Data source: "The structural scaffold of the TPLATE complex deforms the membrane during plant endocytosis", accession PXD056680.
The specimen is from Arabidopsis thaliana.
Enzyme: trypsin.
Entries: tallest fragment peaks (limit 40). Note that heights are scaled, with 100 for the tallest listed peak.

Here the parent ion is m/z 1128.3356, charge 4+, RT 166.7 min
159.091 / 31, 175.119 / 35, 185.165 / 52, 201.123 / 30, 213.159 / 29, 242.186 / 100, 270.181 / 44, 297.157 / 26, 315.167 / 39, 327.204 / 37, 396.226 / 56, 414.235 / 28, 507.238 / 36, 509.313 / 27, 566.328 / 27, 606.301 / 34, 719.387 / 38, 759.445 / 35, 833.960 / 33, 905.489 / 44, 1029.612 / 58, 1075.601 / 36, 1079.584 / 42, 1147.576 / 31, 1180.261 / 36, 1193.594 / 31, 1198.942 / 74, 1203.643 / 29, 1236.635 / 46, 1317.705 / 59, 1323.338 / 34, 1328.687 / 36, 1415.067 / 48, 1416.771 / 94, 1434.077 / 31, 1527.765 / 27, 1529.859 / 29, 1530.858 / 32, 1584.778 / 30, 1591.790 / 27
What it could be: unassigned
Measured neutral mass: 4509.313 Da